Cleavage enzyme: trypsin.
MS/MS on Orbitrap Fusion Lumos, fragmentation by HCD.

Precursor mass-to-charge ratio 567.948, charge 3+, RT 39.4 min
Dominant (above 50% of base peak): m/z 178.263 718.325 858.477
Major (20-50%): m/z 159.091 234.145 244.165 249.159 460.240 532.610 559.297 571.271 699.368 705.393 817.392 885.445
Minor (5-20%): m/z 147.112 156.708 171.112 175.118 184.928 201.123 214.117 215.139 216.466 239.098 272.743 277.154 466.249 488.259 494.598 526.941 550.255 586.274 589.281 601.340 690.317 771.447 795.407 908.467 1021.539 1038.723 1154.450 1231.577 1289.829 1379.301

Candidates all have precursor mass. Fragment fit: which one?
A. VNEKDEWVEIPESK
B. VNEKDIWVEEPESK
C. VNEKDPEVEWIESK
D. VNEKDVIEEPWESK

It is B, VNEKDIWVEEPESK.

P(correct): 99%
Assignments:
y1 +K 147.11
y2 +S 234.15
y4 +PE 460.24
y5 +E 589.28
y6 +E 718.33
y7 +V 817.39
y10 +DIW 1231.58
b2 +VN 214.12
b6 699.37
b7 +W 885.45
y5-H2O 571.27
Imm-W 159.09